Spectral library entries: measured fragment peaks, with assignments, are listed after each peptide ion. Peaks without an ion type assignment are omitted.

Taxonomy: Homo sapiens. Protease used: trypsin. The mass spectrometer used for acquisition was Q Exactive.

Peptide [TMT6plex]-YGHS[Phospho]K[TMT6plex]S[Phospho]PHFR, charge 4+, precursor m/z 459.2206
* 110.0711 -- 100.0 (immonium H)
* 230.1697 -- 59.4 (whole tag)
* 450.2541 -- 49.5 (b2)
* 175.1187 -- 40.3 (y1)
* 556.2982 -- 29.2 (y4)
* 322.1867 -- 27.8 (y2)
* 136.0754 -- 16.6 (immonium Y)
* 393.2329 -- 16.5 (b1)
* 235.1185 -- 15.6 (int. PH)
* 120.0806 -- 14.0 (immonium F)
* 230.1263 -- 11.1 (y3^2)
* 278.6523 -- 10.3 (y4^2)
* 294.1597 -- 9.6 (b3^2)
* 365.2380 -- 9.6 (a1)
* 158.0921 -- 8.9 (y1-17)
* 559.3174 -- 7.6 (a3)
* 625.3202 -- 7.3 (y5-98)
* 112.0866 -- 6.2 (immonium R-17)
* 328.6707 -- 5.8 (b4-98^2)
* 587.3124 -- 5.6 (b3)
* 422.2599 -- 5.3 (a2)
* 305.1595 -- 5.3 (y2-17)
* 207.1236 -- 5.0 (int. PH-28)
* 507.2984 -- 4.9 (b5-98^2)
Estimated probability: 0.99

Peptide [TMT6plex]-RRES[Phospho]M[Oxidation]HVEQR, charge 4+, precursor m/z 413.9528
* 110.0709 -- 100.0 (immonium H)
* 432.2179 -- 86.5 (y3)
* 303.1763 -- 78.0 (y2)
* 531.2865 -- 53.4 (y4)
* 175.1184 -- 48.4 (y1)
* 286.1503 -- 36.1 (y2-17)
* 271.6891 -- 33.2 (b2^2)
* 370.7203 -- 30.4 (b4-98^2)
* 112.0863 -- 26.5 (immonium R-17)
* 158.0921 -- 19.0 (y1-17)
* 334.6772 -- 11.1 (y5^2)
* 542.3708 -- 10.3 (b2)
* 285.1656 -- 9.4 (y2-18)
Estimated probability: 0.99

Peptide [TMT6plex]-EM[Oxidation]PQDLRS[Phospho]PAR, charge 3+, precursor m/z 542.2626
* 175.1185 -- 100.0 (y1)
* 341.2105 -- 61.7 (y6-98^2)
* 782.3853 -- 58.3 (b5-64)
* 343.2078 -- 58.2 (y3)
* 359.2117 -- 55.0 (b1)
* 442.2487 -- 51.0 (b2-64)
* 230.1696 -- 43.9 (whole tag)
* 331.2169 -- 41.9 (a1)
* 112.0867 -- 21.6 (immonium R-17)
* 412.2294 -- 17.9 (y4-98)
* 506.2474 -- 16.9 (b2)
* 158.0920 -- 16.9 (y1-17)
* 390.1979 -- 12.4 (y6^2)
* 667.3589 -- 8.8 (b4-64)
* 326.1818 -- 7.6 (y3-17)
* 157.1080 -- 7.2 (y1-18)
* 341.1453 -- 7.1 (int. PQD)
* 846.3843 -- 5.7 (b5)
* 325.1977 -- 5.3 (y3-18)
Estimated probability: 0.99

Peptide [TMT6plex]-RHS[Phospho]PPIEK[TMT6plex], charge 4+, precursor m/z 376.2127
* 345.2049 -- 100.0 (b4-98^2)
* 296.6787 -- 85.6 (b3-98^2)
* 505.3170 -- 35.5 (y2)
* 230.1696 -- 22.3 (whole tag)
* 487.3065 -- 18.1 (y2-18)
* 592.3501 -- 12.3 (b3-98)
* 110.0711 -- 11.7 (immonium H)
* 393.7311 -- 11.6 (b5-98^2)
* 386.2705 -- 10.5 (b1)
* 262.1680 -- 9.0 (b2^2)
* 345.6674 -- 8.8 (b3^2)
* 253.1627 -- 3.6 (y2^2)
* 244.1572 -- 3.5 (y2-18^2)
* 193.6387 -- 2.6 (b1^2)
* 175.1144 -- 2.4 (b2^3)
* 523.3298 -- 1.7 (b2)
* 359.2475 -- 1.6 (y1-17)
Estimated probability: 0.99